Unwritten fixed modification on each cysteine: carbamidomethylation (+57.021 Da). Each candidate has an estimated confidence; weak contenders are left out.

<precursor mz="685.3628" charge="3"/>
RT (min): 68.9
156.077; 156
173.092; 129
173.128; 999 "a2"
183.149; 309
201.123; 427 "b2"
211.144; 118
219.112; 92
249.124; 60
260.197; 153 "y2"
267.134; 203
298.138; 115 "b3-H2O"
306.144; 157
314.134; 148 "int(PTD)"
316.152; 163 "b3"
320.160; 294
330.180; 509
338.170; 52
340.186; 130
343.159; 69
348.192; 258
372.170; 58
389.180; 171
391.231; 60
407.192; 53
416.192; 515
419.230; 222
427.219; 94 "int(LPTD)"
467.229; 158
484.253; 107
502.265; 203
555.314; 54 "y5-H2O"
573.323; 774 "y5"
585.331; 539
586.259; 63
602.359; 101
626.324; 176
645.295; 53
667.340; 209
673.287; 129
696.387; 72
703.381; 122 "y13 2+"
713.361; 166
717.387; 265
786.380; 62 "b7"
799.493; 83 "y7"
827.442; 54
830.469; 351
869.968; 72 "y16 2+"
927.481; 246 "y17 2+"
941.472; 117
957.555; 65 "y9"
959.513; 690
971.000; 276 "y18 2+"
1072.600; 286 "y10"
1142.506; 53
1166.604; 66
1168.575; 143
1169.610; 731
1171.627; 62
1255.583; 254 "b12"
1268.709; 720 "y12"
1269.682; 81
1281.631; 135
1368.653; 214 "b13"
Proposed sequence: LSDVSFHPVDSALLPTDLK
Assignment confidence: firm, 99%
Mods: none; Molecular formula: C93H148N22O30; Mass error: -3.2 ppm; Matched intensity: 39%; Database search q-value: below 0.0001; Protein match: NADPH:adrenodoxin oxidoreductase, mitochondrial (SMACR_01842, A0A8S9A0C3); Organism: Sordaria macrospora; Neutral mass: 2053.067 Da
Likely also present: ISPIELDNVLTR/2 at m/z 685.39, with 602.359 = y5, 717.387 = y6, 830.469 = y7, 959.513 = y8

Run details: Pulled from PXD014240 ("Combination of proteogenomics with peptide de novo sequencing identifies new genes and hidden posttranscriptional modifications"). The biological material was derived from Sordaria macrospora. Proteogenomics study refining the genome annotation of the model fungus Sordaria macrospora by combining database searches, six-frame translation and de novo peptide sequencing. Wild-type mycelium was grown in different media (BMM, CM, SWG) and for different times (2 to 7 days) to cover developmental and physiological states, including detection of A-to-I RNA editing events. The sample: strain: R19027 (wild type); genotype: wild type; genome: PRJNA391581; material: mycelium; time: 7 days; medium: BMM liquid medium; method: trypsin digestion, pH 8. Cleavage enzyme: trypsin.